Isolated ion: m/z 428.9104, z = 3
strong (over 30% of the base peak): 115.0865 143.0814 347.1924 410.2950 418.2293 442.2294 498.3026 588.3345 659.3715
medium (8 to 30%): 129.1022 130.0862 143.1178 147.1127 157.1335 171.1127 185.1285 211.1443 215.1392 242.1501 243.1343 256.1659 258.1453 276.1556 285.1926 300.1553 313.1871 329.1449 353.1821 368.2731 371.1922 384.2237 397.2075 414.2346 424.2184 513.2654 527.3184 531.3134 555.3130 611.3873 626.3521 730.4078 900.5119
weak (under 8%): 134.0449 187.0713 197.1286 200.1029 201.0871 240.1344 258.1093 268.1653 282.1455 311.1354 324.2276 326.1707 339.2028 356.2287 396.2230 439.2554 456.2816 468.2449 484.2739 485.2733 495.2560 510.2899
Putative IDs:
1. AALEGLAAGLAAEK (99%)
Modifications: none
Chemical formula: C56H97N15O19
Explained intensity: 72%
Observed mass: 1283.709 Da
Residues whose order the peaks leave open: none
Fragment ions: 115.09 -> a2, 129.10 -> y1-H2O, 130.09 -> y1-NH3, 143.08 -> b2, 143.12 -> internal GL-CO, 147.11 -> y1, 157.13 -> internal AL-CO, 171.11 -> internal GL, 185.13 -> internal AL, 187.07 -> internal EG, 200.10 -> internal AAG, 201.09 -> internal AE, 215.14 -> internal LE-CO, 242.15 -> internal GLA, 243.13 -> internal LE, 256.17 -> b3, 258.15 -> y2-H2O, 276.16 -> y2, 282.15 -> internal LEG-H2O, 300.16 -> internal LEG, 313.19 -> internal GLAA, 347.19 -> y3, 371.19 -> internal ALEG, 414.23 -> a5, 418.23 -> y4, 424.22 -> b5-H2O, 442.23 -> b5, 527.32 -> a6, 531.31 -> y5, 555.31 -> b6, 588.33 -> y6, 626.35 -> b7, 659.37 -> y7, 730.41 -> y8, 900.51 -> y10

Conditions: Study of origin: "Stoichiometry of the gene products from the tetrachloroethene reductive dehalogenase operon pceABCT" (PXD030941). Sample organism: Dehalobacter restrictus. Proteolytic enzyme: trypsin. Mass spectrometer Orbitrap Exploris 480, fragmentation HCD.